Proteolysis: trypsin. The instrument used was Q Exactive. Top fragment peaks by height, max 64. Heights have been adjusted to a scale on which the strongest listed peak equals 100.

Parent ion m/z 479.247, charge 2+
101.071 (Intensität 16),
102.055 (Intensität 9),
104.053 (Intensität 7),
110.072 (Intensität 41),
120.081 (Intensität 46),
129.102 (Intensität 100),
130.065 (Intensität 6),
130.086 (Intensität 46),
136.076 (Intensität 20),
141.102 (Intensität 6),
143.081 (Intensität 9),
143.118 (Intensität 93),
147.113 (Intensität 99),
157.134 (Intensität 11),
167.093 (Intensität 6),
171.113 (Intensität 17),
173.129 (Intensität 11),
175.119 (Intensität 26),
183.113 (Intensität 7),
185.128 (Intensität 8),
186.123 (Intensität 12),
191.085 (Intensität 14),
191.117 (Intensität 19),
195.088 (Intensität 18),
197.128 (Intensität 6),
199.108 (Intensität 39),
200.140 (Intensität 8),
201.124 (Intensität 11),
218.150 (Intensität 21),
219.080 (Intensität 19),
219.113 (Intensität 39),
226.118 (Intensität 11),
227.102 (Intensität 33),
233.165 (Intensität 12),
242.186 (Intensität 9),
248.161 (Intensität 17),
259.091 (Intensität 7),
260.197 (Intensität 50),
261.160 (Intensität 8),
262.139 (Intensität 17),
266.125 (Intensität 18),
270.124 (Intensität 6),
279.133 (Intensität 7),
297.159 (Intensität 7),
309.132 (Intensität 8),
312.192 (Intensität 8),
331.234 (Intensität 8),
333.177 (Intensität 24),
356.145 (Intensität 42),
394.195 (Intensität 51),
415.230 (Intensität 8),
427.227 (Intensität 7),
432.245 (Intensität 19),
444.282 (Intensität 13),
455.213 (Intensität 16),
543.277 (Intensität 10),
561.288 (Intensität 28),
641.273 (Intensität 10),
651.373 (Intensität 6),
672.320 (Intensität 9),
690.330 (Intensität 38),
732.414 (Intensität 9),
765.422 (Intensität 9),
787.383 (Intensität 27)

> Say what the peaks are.
| m/z | ion |
|---|---|
| 147.113 | y1 |
| 262.139 | y2 |
| 333.177 | y3 |
| 432.245 | y4 |
| 561.288 | y5 |
| 690.330 | y6 |
| 787.383 | y7 |
| 394.195 | y7 2+ |
| 171.113 | b2 |
| 129.102 | y1-H2O |
| 130.086 | y1-NH3 |
| 543.277 | y5-H2O |
| 672.320 | y6-H2O |
| 143.118 | a2 |
| 356.145 | internal PEE |
| 455.213 | internal PEEV |
| 641.273 | internal PEEVAD |
| 102.055 | imm. E |

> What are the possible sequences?
GLPEEVADK (99%)

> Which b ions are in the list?
b2.

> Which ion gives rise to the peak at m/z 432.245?
m/z 432.245 = y4; the last 4 residues (VADK), charge 1+.

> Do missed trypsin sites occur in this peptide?
None present.